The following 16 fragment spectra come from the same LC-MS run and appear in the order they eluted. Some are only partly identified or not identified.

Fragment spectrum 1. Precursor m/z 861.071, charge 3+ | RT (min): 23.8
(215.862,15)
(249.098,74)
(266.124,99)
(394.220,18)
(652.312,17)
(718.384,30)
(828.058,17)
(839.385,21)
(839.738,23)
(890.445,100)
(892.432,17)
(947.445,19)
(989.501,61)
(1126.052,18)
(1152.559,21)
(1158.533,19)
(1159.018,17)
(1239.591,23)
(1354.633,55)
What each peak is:
y6: 718.38
y8: 890.45
y9: 989.50
y10: 1152.56
y21^2: 1158.53
b2: 266.12
b6: 652.31
b2-17: 249.10
precursor-64^3: 839.74
Ranked matches:
1) HQGVMVGM[Oxidation]GLKDC[Carbamidomethyl]YVGDEAQSKR | 70%
2) HQGVM[Oxidation]VGMGLKDC[Carbamidomethyl]YVGDEAQSKR | 20%
Species: Dreissena polymorpha

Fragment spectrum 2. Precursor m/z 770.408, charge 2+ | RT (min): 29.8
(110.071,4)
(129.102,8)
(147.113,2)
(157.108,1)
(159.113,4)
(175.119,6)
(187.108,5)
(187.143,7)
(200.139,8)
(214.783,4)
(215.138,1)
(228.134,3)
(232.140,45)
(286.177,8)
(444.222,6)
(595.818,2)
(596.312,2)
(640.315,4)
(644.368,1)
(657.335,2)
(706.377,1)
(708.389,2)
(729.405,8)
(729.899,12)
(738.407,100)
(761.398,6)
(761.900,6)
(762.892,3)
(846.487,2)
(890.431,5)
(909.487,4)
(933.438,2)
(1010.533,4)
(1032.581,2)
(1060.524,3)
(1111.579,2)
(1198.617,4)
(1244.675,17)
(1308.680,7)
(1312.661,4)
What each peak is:
y1: 175.12
y2: 232.14
y4: 444.22
y6: 657.34
b2: 187.11
b3: 286.18
b12: 1308.68
y1-18: 157.11
y6-17: 640.32
b12-64: 1244.68
a2: 159.11
precursor-64^2: 738.41
precursor-18^2: 761.40
precursor-17^2: 761.90
H immonium: 110.07
Ranked matches:
1) SVVLM[Oxidation]SHLGRPDGR | 90%
Modifications: oxidation on M5
Species: Dreissena polymorpha
Likely also present: NINSTTGAHVELQR (2+, m/z 770.40): b2 228.13, y8 909.49, y9 1010.53, y11 1198.62, y12 1312.66

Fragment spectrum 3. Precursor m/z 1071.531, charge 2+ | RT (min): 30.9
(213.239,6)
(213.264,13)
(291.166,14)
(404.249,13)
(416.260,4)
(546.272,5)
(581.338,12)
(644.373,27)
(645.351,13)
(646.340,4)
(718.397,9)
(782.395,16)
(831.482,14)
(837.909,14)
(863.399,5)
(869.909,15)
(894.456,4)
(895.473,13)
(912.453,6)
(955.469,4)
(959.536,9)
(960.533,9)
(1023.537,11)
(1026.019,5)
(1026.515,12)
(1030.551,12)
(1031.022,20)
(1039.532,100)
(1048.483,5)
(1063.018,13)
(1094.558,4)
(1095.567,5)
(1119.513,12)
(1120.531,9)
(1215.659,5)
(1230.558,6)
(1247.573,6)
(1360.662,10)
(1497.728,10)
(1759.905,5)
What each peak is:
y3: 291.17
y4: 404.25
y6: 646.34
y8: 863.40
y10: 1048.48
y11: 1119.51
y12: 1247.57
y13: 1360.66
y14: 1497.73
b4: 546.27
b6: 782.40
b7: 895.47
b8: 1023.54
b9: 1094.56
b15^2: 869.91
y12-17: 1230.56
b5-64: 581.34
b6-64: 718.40
b7-64: 831.48
b8-64: 959.54
b11-64: 1215.66
precursor-64^2: 1039.53
precursor-17^2: 1063.02
b8-64 iso1: 960.53
b9 iso1: 1095.57
Ranked matches:
1) M[Oxidation]REIVHIQAGQC[Carbamidomethyl]GNQIGSK | 99%
Modifications: oxidation on M1 and carbamidomethylation on C12
Species: Dreissena polymorpha

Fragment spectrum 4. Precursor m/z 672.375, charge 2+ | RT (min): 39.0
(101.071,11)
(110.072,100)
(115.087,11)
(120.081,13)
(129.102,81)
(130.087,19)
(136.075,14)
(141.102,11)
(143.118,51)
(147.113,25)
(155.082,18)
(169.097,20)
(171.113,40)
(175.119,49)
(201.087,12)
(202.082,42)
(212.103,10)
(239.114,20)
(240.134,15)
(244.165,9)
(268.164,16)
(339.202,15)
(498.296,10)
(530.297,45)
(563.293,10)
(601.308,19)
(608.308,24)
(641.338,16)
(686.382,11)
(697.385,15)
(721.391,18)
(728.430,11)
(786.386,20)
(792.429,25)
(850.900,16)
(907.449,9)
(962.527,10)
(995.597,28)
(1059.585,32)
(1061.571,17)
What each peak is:
y1: 147.11
y5: 608.31
y6: 721.39
y7: 792.43
y9: 962.53
y10: 1059.59
y10^2: 530.30
b2: 171.11
y1-18: 129.10
y1-17: 130.09
y7-64: 728.43
y10-64^2: 498.30
a2: 143.12
internal PGL: 268.16
internal PGLA: 339.20
Ranked matches:
1) GLNPGLAIGEM[Oxidation]KK | 90%
Modifications: oxidation on M11
Species: Dreissena polymorpha

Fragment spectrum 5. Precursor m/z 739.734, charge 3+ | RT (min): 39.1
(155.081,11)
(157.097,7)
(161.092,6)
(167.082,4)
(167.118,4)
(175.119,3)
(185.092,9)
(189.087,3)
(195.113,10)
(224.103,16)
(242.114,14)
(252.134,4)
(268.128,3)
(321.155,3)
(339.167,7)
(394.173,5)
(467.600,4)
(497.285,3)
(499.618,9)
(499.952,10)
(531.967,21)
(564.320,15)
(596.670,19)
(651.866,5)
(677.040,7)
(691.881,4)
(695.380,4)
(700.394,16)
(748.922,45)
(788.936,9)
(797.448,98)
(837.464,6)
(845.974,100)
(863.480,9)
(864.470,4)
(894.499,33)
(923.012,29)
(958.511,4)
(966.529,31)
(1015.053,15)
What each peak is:
y1: 175.12
y5: 497.29
y7: 695.38
y9: 863.48
y13^2: 651.87
y14^2: 700.39
y15^2: 748.92
y16^2: 797.45
y17^2: 845.97
y18^2: 894.50
y19^2: 923.01
y20^2: 966.53
y21^2: 1015.05
y21^3: 677.04
b2: 189.09
y14-17^2: 691.88
y16-17^2: 788.94
y17-17^2: 837.46
b3-18: 268.13
a2: 161.09
internal GP: 155.08
internal PS-28: 157.10
internal PS-18: 167.08
internal PP-28: 167.12
internal PS: 185.09
internal PP: 195.11
internal PSG-18: 224.10
internal PSG: 242.11
internal GPP: 252.13
internal PSGP: 339.17
Ranked matches:
1) STPSGPPPPPPSRVPAPTPAGPR | 99%
Modifications: none
Species: Dreissena polymorpha

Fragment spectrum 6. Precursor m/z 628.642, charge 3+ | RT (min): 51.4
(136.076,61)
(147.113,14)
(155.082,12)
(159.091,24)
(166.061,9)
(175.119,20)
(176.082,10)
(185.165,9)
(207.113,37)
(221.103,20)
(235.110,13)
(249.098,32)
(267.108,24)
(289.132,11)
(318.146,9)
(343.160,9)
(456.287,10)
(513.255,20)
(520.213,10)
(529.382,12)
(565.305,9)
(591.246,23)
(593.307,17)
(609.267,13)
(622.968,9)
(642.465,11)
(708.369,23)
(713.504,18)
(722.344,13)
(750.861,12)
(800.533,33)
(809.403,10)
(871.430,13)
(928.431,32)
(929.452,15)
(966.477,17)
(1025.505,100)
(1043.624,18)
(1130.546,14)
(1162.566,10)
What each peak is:
y1: 175.12
y6: 708.37
y7: 871.43
y9: 1025.51
y9^2: 513.26
y10: 1162.57
y15^2: 809.40
b2: 267.11
b6: 609.27
b7: 722.34
b2-18: 249.10
b5-18: 520.21
b6-18: 591.25
precursor-17^3: 622.97
internal PG: 155.08
internal PGY: 318.15
internal GVDA: 343.16
Y immonium: 136.08
Ranked matches:
1) EHGVDAIHPGYGFLSER | 90%
Modifications: none
Species: Dreissena polymorpha

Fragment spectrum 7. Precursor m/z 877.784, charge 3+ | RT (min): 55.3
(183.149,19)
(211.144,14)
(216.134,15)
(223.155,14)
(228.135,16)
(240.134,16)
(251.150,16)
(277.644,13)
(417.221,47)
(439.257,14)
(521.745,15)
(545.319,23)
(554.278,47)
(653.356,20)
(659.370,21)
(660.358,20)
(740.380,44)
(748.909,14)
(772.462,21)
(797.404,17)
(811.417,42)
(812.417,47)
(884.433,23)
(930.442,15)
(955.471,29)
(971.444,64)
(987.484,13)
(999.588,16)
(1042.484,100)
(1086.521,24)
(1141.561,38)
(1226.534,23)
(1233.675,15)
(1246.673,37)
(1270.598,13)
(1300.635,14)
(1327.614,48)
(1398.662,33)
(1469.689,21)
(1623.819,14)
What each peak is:
y4: 417.22
y5: 554.28
y5^2: 277.64
y6: 653.36
y7: 740.38
y8: 811.42
y9: 971.44
y10: 1042.48
y10^2: 521.75
y11: 1141.56
y12: 1270.60
y13: 1327.61
y14: 1398.66
y15: 1469.69
y19^2: 930.44
b2: 216.13
b6: 659.37
b7: 772.46
b10: 999.59
b12: 1233.68
internal IGG: 228.14
Ranked matches:
1) SKKDTVIGGLYAAGEVAC[Carbamidomethyl]ASVHGANR | 99%
Modifications: carbamidomethylation on C18
Species: Dreissena polymorpha

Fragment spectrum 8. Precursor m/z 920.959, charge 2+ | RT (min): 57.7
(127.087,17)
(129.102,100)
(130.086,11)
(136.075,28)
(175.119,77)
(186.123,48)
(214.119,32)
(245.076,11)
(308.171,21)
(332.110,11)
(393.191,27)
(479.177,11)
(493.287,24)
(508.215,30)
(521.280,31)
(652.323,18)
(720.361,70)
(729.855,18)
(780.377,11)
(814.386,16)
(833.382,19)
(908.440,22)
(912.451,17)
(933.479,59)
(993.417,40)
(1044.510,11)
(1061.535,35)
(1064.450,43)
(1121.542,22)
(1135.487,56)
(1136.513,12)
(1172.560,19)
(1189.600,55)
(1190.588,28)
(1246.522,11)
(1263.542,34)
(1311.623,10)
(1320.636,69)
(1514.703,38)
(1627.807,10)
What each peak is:
y1: 175.12
y6: 720.36
y9: 933.48
y10: 1061.54
y11: 1189.60
y12: 1320.64
y14: 1514.70
y15: 1627.81
b2: 214.12
b5: 521.28
b6: 652.32
b7: 780.38
b8: 908.44
b11: 1121.54
y10-17: 1044.51
y11-17: 1172.56
a2: 186.12
a5: 493.29
precursor-17^2: 912.45
internal LGH: 308.17
Ranked matches:
1) NVLGHMQQGGVPSVFDR | 99%
Modifications: none
Species: Dreissena polymorpha
Likely also present: FSDEVQAAC[Carbamidomethyl]LPDDSMR (2+, m/z 920.90): y3 393.19, b4 479.18, y4 508.22, y7 833.38, y8 993.42, y9 1064.45, y10 1135.49, y11 1263.54

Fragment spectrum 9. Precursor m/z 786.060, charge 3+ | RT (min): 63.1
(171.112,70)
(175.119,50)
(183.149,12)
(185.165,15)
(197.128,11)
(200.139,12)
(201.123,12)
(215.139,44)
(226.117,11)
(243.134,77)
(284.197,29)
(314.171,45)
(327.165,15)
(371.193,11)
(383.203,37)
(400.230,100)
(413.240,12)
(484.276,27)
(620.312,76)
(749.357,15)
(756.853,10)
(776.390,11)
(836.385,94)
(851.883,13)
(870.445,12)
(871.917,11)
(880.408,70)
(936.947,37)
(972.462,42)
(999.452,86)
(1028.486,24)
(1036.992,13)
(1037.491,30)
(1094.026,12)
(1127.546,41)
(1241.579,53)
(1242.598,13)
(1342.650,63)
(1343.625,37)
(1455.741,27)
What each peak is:
y1: 175.12
y4: 400.23
y6: 620.31
y7: 749.36
y8: 836.39
y9: 999.45
y10: 1127.55
y11: 1241.58
y12: 1342.65
y13: 1455.74
y15^2: 851.88
y16^2: 880.41
y17^2: 936.95
y18^2: 972.46
y19^2: 1036.99
b2: 171.11
b3: 284.20
b4: 413.24
b5: 484.28
y4-17: 383.20
y19-17^2: 1028.49
internal LT-18: 197.13
internal LT: 215.14
internal PGA: 226.12
internal IE: 243.13
internal IEA: 314.17
internal EALG: 371.19
y19^2 iso1: 1037.49
Ranked matches:
1) AVIEALGSC[Carbamidomethyl]LTNKYSEGYPGAR | 99%
Modifications: carbamidomethylation on C9
Species: Dreissena polymorpha

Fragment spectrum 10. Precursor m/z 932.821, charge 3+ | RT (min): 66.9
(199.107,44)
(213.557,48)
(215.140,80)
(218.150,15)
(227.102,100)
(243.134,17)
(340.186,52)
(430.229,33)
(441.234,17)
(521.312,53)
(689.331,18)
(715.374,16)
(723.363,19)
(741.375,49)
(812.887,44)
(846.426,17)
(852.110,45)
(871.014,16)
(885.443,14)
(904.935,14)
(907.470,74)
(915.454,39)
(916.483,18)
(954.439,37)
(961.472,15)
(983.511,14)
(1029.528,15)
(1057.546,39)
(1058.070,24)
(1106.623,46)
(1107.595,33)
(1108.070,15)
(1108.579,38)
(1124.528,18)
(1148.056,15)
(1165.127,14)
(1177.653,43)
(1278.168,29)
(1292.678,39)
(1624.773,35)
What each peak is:
y4: 521.31
y10: 1106.62
y11: 1177.65
y12: 1292.68
y13^2: 715.37
y17^2: 907.47
y20^2: 1057.55
y21^2: 1108.07
y24^3: 852.11
b2: 243.13
b3: 340.19
b9: 983.51
a2: 215.14
internal PELT: 441.23
y21^2 iso1: 1108.58
Ranked matches:
1) IEPELTGKDPVSTHDASTNGLINFIK | 90%
Modifications: none
Species: Dreissena polymorpha

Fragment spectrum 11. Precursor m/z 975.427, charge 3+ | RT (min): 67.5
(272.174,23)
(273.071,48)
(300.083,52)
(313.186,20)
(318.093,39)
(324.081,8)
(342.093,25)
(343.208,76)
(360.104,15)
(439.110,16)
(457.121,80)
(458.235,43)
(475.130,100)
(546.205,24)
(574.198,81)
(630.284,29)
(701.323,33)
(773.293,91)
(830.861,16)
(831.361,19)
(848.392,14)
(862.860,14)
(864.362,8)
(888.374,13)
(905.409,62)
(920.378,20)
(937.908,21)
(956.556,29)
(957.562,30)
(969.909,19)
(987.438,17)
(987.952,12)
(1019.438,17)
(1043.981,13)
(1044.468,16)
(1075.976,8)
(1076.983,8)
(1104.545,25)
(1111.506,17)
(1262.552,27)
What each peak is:
y2: 272.17
y3: 343.21
y4: 458.24
y6: 630.28
y7: 701.32
y8: 848.39
y9: 905.41
y11: 1104.55
b3: 318.09
y8-17: 831.36
y9-17: 888.37
b3-18: 300.08
Ranked matches:
1) DDSDFPPIVLDNGSGMC[Carbamidomethyl]KAGFAGDDAPR | 90%
Modifications: carbamidomethylation on C17
Species: Dreissena polymorpha

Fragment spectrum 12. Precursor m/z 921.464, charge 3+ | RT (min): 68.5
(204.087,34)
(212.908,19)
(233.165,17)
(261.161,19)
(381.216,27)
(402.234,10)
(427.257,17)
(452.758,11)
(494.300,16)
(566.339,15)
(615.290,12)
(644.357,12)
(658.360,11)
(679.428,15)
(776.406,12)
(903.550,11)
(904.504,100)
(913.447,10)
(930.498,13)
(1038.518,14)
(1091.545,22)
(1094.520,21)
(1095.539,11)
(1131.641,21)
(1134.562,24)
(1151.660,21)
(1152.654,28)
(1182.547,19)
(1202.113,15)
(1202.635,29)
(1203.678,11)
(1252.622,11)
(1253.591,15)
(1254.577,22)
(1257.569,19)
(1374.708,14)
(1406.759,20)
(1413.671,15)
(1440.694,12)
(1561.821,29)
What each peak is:
y7: 904.50
y7^2: 452.76
y9: 1131.64
y12: 1406.76
b10: 1094.52
b11: 1257.57
b13: 1413.67
Ranked matches:
1) YGDTTKELEGYVGFANLPNQVYRK | 90%
Modifications: none

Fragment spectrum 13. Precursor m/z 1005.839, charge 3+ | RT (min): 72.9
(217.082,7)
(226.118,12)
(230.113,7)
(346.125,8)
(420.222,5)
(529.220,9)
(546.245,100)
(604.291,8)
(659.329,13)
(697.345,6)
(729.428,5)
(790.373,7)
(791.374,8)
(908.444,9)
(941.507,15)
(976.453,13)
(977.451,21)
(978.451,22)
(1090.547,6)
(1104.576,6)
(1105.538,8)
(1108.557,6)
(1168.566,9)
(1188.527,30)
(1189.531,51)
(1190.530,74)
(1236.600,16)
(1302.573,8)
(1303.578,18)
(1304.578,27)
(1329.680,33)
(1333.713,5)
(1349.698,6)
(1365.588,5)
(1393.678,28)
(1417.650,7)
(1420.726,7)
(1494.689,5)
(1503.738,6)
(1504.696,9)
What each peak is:
y4: 420.22
y10: 1168.57
y12: 1393.68
y12^2: 697.35
b9: 908.44
b11: 1108.56
b12: 1236.60
b13: 1349.70
b14: 1420.73
y7-64: 729.43
y9-64: 941.51
y10-64: 1104.58
y12-64: 1329.68
b11-18: 1090.55
Ranked matches:
1) ATLQGHGGWVTQIATTPQYPDM[Oxidation]ILSASR | 90%
Modifications: oxidation on M22
Species: Dreissena polymorpha
Likely also present: TDEC[Carbamidomethyl]SLNPDWMIPNC[Carbamidomethyl]R (2+, m/z 1004.42): b2 217.08, b3 346.13, y4 546.25, y5 659.33, y6 790.37, y7 976.45, y9 1188.53, y10 1302.57

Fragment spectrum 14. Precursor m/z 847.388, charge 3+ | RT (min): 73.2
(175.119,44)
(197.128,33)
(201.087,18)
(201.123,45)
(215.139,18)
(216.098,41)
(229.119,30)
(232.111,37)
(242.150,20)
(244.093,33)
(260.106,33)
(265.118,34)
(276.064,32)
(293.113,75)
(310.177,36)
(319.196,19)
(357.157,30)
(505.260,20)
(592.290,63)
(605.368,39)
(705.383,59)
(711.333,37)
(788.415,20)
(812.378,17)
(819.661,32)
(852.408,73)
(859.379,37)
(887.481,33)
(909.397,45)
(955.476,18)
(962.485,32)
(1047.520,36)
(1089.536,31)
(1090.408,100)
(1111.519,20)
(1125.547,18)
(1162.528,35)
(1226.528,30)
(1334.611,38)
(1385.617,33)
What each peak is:
y3: 319.20
y5: 505.26
y6: 592.29
y7: 705.38
y8: 852.41
y10: 1111.52
y11: 1226.53
b2: 201.09
b9: 859.38
y2-17: 201.12
y8-64: 788.42
y9-64: 887.48
y11-64: 1162.53
internal DGA: 244.09
Ranked matches:
1) AETSDVANAVLDGADC[Carbamidomethyl]VM[Oxidation]LSGETAK | 90%
Modifications: carbamidomethylation on C16 and oxidation on M18
Species: Dreissena polymorpha

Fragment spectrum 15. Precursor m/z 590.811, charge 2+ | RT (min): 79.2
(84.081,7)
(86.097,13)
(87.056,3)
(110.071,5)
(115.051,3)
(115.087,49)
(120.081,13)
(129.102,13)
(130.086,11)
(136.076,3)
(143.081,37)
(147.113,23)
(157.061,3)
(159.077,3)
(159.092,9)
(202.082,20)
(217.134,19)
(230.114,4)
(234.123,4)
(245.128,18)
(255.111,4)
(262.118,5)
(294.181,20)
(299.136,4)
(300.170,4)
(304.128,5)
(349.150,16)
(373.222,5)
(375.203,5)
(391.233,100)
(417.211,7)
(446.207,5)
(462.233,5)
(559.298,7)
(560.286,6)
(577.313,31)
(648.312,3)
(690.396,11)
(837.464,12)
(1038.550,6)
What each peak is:
y1: 147.11
y2: 294.18
y3: 391.23
y4: 577.31
y5: 690.40
y6: 837.46
b2: 143.08
b3: 230.11
y1-18: 129.10
y1-17: 130.09
y3-18: 373.22
y4-18: 559.30
y4-17: 560.29
a2: 115.09
internal AS: 159.08
internal SN: 202.08
internal PF-28: 217.13
internal NF-28: 234.12
internal PF: 245.13
internal NF: 262.12
internal LW: 300.17
internal SNF: 349.15
internal NFL: 375.20
internal SNFL: 462.23
K-17 immonium: 84.08
L/I immonium: 86.10
N immonium: 87.06
F immonium: 120.08
W immonium: 159.09
Ranked matches:
1) AASNFLWPFK | 99%
Modifications: none
Species: Dreissena polymorpha

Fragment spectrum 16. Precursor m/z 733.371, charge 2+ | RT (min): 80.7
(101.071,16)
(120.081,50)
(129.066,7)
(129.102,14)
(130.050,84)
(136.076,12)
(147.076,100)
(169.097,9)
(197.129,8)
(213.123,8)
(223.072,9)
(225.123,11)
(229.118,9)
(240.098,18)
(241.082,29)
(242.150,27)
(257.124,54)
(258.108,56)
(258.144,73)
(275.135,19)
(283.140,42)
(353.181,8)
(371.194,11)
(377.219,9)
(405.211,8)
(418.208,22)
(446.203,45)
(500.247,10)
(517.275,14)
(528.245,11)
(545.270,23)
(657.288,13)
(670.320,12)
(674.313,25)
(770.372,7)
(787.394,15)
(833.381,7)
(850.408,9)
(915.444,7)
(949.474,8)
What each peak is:
y1: 147.08
y2: 275.14
b3: 258.14
b4: 405.21
b8: 850.41
b9: 949.47
y1-18: 129.07
y1-17: 130.05
y2-18: 257.12
y2-17: 258.11
y3-17: 371.19
b7-17: 670.32
b8-17: 833.38
a4: 377.22
internal PA: 169.10
internal VE: 229.12
internal LQ: 242.15
internal PAN: 283.14
internal PANY: 446.20
internal PANYV: 545.27
internal PANYVE: 674.31
Q immonium: 101.07
F immonium: 120.08
Y immonium: 136.08
Ranked matches:
1) SGLFPANYVELQQ | 99%
Modifications: none
Species: Dreissena polymorpha

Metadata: Species: Dreissena polymorpha. Digestion of the proteins employed trypsin. Mass spectrometer: Q Exactive.